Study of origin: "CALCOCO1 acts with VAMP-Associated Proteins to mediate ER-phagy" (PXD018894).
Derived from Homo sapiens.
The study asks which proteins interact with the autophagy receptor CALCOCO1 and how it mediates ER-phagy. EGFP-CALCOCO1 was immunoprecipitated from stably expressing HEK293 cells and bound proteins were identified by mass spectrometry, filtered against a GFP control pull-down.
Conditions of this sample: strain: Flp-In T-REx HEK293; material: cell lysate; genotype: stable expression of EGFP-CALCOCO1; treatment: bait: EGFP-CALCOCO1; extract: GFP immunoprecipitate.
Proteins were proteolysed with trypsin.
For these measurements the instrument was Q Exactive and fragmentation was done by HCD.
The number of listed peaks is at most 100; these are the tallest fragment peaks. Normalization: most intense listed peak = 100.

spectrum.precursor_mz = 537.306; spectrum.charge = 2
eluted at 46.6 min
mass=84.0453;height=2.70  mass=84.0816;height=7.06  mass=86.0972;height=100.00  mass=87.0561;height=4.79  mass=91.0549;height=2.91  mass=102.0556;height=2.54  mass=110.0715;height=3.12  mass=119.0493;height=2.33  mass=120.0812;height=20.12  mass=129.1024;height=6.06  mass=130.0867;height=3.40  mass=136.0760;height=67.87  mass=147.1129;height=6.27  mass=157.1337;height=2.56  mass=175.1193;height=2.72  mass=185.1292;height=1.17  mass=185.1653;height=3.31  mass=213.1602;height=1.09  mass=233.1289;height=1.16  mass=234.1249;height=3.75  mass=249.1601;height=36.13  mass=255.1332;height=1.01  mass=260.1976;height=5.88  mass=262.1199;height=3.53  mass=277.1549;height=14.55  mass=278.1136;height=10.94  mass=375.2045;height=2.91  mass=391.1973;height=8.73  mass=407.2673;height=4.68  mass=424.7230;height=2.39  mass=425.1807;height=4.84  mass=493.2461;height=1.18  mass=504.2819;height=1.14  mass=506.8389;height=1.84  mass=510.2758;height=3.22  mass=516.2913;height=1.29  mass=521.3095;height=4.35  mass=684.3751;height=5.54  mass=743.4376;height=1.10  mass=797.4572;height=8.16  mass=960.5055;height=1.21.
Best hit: IYLYNFLK
Assignment confidence: very high
Next best: -
PTMs: none; Molecular formula: C55H80N10O12; Calculated monoisotopic mass: 1072.5957 Da; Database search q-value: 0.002; Protein match: TATA box-binding protein-associated factor RNA polymerase I subunit A (TAF1A, Q15573); Position in protein: 277-284; Organism: Homo sapiens; Residues whose order the peaks leave open: I1-Y2
Fragment ions: {"immonium K-17": 84.0816, "immonium L/I": 86.0972, "immonium N": 87.0561, "immonium F": 120.0812, "y(1)-18": 129.1024, "y(1)-17": 130.0867, "immonium Y": 136.0760, "y(1)": 147.1129, "int(NF-28)": 234.1249, "a(2)": 249.1601, "y(2)": 260.1976, "int(NF)": 262.1199, "b(2)": 277.1549, "int(YN)": 278.1136, "int(NFL)": 375.2045, "int(LYN)": 391.1973, "y(3)": 407.2673, "int(YNF)": 425.1807, "y(4)-17": 504.2819, "y(4)": 521.3095, "y(5)": 684.3751, "y(6)": 797.4572}